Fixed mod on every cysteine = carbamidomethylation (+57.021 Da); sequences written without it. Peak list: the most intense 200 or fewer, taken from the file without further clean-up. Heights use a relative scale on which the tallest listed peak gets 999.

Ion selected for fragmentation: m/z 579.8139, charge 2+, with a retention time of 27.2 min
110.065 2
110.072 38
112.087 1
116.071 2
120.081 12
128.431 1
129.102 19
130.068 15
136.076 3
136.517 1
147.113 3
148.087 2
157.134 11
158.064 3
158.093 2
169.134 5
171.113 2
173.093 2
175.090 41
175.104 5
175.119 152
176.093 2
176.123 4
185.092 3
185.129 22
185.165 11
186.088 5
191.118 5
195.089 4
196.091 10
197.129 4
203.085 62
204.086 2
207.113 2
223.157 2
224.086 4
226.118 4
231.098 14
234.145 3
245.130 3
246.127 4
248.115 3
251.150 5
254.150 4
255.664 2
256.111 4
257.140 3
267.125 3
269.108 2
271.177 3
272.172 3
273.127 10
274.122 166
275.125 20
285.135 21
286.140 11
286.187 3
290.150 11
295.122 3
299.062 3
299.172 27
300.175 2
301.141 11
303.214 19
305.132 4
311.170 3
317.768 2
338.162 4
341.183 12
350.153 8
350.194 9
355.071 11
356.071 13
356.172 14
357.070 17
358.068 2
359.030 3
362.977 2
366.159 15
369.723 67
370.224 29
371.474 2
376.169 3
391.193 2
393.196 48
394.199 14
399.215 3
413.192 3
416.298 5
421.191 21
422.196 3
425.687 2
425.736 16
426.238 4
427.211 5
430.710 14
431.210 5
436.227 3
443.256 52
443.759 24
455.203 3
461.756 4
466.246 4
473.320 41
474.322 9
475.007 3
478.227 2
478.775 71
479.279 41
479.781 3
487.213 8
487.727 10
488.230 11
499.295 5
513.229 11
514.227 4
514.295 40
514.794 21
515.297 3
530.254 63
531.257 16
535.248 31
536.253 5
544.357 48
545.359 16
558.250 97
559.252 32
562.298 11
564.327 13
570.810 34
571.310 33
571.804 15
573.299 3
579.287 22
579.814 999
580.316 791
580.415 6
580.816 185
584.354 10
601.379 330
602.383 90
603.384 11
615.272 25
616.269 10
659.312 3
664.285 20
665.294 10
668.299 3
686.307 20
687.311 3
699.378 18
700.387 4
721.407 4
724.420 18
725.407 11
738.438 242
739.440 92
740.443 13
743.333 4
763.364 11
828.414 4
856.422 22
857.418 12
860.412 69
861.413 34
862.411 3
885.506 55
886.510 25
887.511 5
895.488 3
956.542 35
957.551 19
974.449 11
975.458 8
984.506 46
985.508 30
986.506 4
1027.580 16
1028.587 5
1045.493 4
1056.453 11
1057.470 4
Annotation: [(579.814, "prec(2+)"), (580.316, "prec(2+) iso1"), (601.379, "y6"), (738.438, "y7"), (580.816, "prec(2+) iso2"), (274.122, "b3"), (175.119, "y1"), (558.250, "b5"), (739.440, "y7 iso1"), (602.383, "y6 iso1"), (478.775, "y9(2+)"), (369.723, "y7(2+)"), (530.254, "a5"), (203.085, "b2"), (885.506, "y8"), (443.256, "y8(2+)"), (544.357, "y5"), (393.196, "a4"), (984.506, "b10"), (175.090, "a2"), (479.279, "y9(2+) iso1"), (473.320, "y4"), (514.295, "y10(2+)"), (110.072, "imm(H)"), (956.542, "y9"), (570.810, "prec-H2O(2+)"), (571.310, "prec-H2O(2+) iso1"), (559.252, "b5 iso1"), (985.508, "b10 iso1"), (370.224, "y7(2+) iso1"), (299.172, "int GAGL"), (886.510, "y8 iso1"), (615.272, "b6"), (443.759, "y8(2+) iso1"), (856.422, "b9"), (285.135, "int FH"), (514.794, "y10(2+) iso1"), (421.191, "b4"), (686.307, "b7"), (275.125, "b3 iso1"), (303.214, "y2"), (957.551, "y9 iso1"), (531.257, "a5 iso1"), (545.359, "y5 iso1"), (1027.580, "y10"), (394.199, "a4 iso1"), (356.172, "int AFH"), (740.443, "y7 iso2"), (120.081, "imm(F)"), (857.418, "b9 iso1"), (290.150, "int AAF"), (603.384, "y6 iso2"), (584.354, "y6-NH3"), (474.322, "y4 iso1"), (887.511, "y8 iso2"), (186.088, "int GAG"), (1028.587, "y10 iso1"), (427.211, "int AAFH"), (416.298, "y3"), (246.127, "a3"), (176.123, "y1 iso1"), (743.333, "b8"), (195.089, "int HG"), (721.407, "y7-NH3"), (828.414, "a9"), (256.111, "b3-H2O"), (986.506, "b10 iso2"), (687.311, "b7 iso1"), (413.192, "int AFHG"), (515.297, "y10(2+) iso2"), (668.299, "b7-H2O"), (479.781, "y9(2+) iso2"), (422.196, "b4 iso1"), (286.187, "y2-NH3"), (257.140, "int FH-CO"), (158.093, "y1-NH3"), (300.175, "int GAGL iso1"), (171.113, "int GL"), (176.093, "a2 iso1"), (204.086, "b2 iso1"), (112.087, "imm(R-NH3)")]
Candidates: {"MAAFHGAGLKR": "99%"}
Calculated mass: 1157.6128 Da; Cleavages seen: 10 of 10; Taxon: Homo sapiens; Residues the ladder does not order: none

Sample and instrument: The specimen is from Homo sapiens. Digestion protease: trypsin. Fragment ions were generated by HCD.